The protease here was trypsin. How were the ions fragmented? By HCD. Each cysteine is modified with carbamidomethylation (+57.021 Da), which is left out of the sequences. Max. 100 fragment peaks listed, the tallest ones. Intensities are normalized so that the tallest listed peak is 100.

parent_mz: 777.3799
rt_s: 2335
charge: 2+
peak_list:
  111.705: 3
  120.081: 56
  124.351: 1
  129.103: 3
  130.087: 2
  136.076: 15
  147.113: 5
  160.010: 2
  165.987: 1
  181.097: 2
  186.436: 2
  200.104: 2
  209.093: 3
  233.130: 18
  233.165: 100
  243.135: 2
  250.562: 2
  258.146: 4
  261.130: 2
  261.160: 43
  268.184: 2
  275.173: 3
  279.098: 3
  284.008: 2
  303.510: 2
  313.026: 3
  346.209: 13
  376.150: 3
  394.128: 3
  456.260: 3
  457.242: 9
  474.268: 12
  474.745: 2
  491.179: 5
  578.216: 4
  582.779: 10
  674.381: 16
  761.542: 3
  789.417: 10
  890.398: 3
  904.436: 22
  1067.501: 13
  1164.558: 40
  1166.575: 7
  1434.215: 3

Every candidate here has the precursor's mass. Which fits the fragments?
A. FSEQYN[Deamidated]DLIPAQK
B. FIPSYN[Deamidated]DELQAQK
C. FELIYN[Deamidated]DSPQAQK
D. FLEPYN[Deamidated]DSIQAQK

The peptide is FLEPYN[Deamidated]DSIQAQK (D). Series b and y, matched ions: 3 for A, 5 for B, 6 for C and 11 for D.

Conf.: 99%
Ions assigned: 120.081: immonium F; 129.103: y1-H2O; 130.087: y1-NH3; 136.076: immonium Y; 147.113: y1; 200.104: internal-QA; 233.165: a2; 243.135: internal-LE; 258.146: y2-NH3; 261.160: b2; 275.173: y2; 279.098: internal-YN[Deamidated]; 346.209: y3; 376.150: internal-PYN[Deamidated]; 394.128: internal-YN[Deamidated]D; 456.260: y4-H2O; 457.242: y4-NH3; 474.268: y4; 491.179: internal-PYN[Deamidated]D; 582.779: y10++; 674.381: y6; 789.417: y7; 904.436: y8; 1067.501: y9; 1164.558: y10